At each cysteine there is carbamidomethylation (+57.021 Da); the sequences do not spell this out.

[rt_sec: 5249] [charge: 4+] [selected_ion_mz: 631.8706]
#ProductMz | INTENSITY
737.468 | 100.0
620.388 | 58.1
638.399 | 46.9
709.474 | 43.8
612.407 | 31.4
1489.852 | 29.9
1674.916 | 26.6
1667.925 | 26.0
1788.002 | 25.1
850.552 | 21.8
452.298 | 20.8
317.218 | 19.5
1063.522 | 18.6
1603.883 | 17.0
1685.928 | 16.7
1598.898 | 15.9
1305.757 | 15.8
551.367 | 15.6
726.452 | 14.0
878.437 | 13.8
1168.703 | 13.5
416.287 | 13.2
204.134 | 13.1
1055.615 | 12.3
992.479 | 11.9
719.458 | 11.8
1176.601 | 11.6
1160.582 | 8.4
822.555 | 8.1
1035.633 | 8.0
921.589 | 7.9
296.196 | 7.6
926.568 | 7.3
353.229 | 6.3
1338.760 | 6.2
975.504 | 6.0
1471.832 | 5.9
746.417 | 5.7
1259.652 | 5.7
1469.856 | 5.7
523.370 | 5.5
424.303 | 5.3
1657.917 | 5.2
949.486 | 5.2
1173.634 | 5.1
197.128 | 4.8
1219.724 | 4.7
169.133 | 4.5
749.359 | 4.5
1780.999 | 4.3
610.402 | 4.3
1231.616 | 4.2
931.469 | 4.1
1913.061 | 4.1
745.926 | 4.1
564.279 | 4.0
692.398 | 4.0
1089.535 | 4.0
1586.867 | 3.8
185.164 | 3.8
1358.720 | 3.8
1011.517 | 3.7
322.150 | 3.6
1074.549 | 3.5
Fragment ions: y2 +GK (204.134), y3 +I (317.218), y4 +V (416.287), y6 +PV (612.407), y7 +N (726.452), y9 +SI (926.568), y10 +E (1055.615), y11 +L (1168.703), y12 +H (1305.757), y14 +PS (1489.852), y15 +N (1603.883), y16 +A (1674.916), y17 +I (1788.002), b3 +RPV (353.229), b4 +V (452.298), b5 +V (551.367), b6 +S (638.399), b7 +V (737.468), b8 +I (850.552), b9 +A (921.589), b10 +N (1035.633), b12 +PS (1219.724), b14 +HL (1469.856), b15 +E (1598.898), b16 +S (1685.928), b18 +IN (1913.061), y14-H2O (1471.832), y15-NH3 (1586.867), b6-H2O (620.388), b7-H2O (719.458), b13-H2O (1338.760), b16-H2O (1667.925), b17-H2O (1780.999), a4 (424.303), a5 (523.370), a6 (610.402), a7 (709.474), a8 (822.555), int(PV-CO) (169.133), int(PV) (197.128), int(PVV) (296.196), int(PSH) (322.150), int(PSHLE) (564.279)
Interpretation: RPVVVSVIANPSHLESINPVVIGK
Chance of being right: 99%
Mods: none
Formula: C114H194N32O32
Theoretical neutral mass: 2523.4537 Da
Error: -0.2 ppm
Matched intensity: 84%
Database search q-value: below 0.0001
Precursor neutral mass: 2523.453 Da

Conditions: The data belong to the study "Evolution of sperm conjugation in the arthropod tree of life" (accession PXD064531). Conditions of this sample: organism: Cuerna striata; material: spermatostyles (pooled from several males); extract: SDS-PAGE gel slice, in-gel tryptic digest; fraction: gel slice 2. Digestion was done with trypsin. The mass spectrometer was Orbitrap Fusion Lumos.